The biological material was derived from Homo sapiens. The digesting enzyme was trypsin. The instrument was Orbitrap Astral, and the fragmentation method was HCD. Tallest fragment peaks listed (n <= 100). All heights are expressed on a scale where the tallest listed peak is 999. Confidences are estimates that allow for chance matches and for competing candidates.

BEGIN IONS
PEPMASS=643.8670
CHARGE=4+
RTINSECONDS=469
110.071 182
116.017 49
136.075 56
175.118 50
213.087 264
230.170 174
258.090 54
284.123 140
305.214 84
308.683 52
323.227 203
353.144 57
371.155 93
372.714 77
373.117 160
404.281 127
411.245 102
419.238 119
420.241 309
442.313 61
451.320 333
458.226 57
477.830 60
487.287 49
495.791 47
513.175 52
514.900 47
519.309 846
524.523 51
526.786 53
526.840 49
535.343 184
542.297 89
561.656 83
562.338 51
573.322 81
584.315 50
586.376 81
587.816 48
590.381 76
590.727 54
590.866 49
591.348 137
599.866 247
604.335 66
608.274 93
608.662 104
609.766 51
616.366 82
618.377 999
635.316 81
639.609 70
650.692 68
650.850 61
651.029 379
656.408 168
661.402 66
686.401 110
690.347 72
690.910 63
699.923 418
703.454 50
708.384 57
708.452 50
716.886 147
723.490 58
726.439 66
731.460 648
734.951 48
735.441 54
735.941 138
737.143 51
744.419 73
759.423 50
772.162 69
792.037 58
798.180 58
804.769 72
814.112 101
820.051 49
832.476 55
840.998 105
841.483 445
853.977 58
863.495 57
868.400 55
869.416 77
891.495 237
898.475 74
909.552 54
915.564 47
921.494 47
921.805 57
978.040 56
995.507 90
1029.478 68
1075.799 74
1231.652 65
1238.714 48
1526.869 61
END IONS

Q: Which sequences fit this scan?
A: [+304.2071]-DVVIC[+57.0215]PDASLEDAK[+304.2071]K[+304.2071]
How sure: very high
Alternative assignments: none

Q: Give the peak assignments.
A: [(618.377, "b3"), (519.309, "b2"), (731.460, "b4"), (841.483, "y10^2+"), (699.923, "y7^2+"), (451.320, "y1"), (420.241, "b1"), (213.087, "PD internal"), (599.866, "y5^2+"), (891.495, "b5"), (535.343, "y4^2+"), (656.408, "y6^2+"), (373.117, "C[+57.0215]PD internal"), (284.123, "PDA internal"), (591.348, "y5-NH3^2+"), (371.155, "PDAS internal"), (305.214, "intact tag"), (590.381, "a3"), (639.609, "precursor-NH3^4+"), (726.439, "y8-H2O^2+"), (442.313, "y2^2+"), (477.830, "y3^2+"), (863.495, "a5"), (978.040, "y12^2+"), (832.476, "y10-H2O^2+"), (258.090, "C[+57.0215]P internal"), (735.441, "y8^2+"), (590.866, "y5-H2O^2+"), (921.494, "y11^2+")]

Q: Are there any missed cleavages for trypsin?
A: Missed cleavage count: 1; located after K14.

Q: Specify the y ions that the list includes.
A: y1, y2, y3, y4, y5, y6, y7, y8, y10, y11 and y12.

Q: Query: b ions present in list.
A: b1, b2, b3, b4 and b5.